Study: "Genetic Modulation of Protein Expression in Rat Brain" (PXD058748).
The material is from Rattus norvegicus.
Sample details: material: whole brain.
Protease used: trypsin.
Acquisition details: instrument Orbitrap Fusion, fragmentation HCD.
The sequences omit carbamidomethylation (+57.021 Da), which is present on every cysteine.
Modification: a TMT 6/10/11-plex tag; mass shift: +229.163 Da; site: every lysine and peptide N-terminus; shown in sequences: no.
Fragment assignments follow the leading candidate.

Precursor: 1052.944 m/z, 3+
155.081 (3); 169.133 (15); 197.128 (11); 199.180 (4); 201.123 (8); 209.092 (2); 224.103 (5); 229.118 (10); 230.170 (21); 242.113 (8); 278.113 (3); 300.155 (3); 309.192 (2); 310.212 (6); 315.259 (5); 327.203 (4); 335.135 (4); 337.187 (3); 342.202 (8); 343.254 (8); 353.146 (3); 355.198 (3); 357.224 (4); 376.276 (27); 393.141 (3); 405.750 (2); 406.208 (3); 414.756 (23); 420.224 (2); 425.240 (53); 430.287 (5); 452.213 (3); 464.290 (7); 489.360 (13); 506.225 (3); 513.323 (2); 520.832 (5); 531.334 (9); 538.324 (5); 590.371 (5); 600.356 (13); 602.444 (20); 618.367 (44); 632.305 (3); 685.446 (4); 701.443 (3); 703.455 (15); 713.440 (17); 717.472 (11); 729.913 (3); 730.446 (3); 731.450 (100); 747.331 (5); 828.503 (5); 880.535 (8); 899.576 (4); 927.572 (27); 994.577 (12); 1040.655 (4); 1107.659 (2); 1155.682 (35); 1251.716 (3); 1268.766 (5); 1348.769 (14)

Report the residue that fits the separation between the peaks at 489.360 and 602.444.
The match is leucine or isoleucine (L/I): gap 113.084, residue mass 113.084.

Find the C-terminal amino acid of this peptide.
K, that is, lysine.

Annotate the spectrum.
376.276: y1 +K | 489.360: y2 +L | 602.444: y3 +L | 717.472: y4 +D | 880.535: y5 +Y | 994.577: y6 +N | 1107.659: y7 +I | 1251.716: y9 +GS | 1348.769: y10 +P | 343.254: b1 +I | 430.287: b2 +S | 531.334: b3 +T | 618.367: b4 +S | 731.450: b5 +L | 828.503: b6 +P | 927.572: b7 +V | 1040.655: b8 +L | 1155.682: b9 +D | 1268.766: b10 +L | 729.913: y11-H2O²⁺ | 513.323: b3-H2O | 600.356: b4-H2O | 713.440: b5-H2O | 315.259: a1 | 590.371: a4 | 703.455: a5 | 899.576: a7 | 155.081: internal-PG | 169.133: internal-PV-CO | 197.128: internal-PV | 201.123: internal-SL | 224.103: internal-PGS-H2O | 229.118: internal-LD | 242.113: internal-PGS | 278.113: internal-NY | 300.155: internal-IDA | 310.212: internal-LPV | 342.202: internal-LDL | 355.198: internal-PGSI | 393.141: internal-NYD | 425.240: internal-PVLD | 506.225: internal-INYD | 538.324: internal-PVLDL | 632.305: internal-PGSINY | 230.170: intact tag

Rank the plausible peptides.
ISTSLPVLDLIDAIQPGSINYDLLK
ID confidence: near certain, 99%

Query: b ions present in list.
b1, b2, b3, b4, b5, b6, b7, b8, b9 and b10.

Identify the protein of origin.
Lymphocyte cytosolic protein 1 (Lcp1, A0A8I6G984), residues 638 to 662 (shared; other genes: 1).

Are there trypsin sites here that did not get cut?
No site was missed.

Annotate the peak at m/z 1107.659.
The peak at m/z 1107.659 is the ion y7, which here means the last 7 residues (INYDLLK), charge 1+.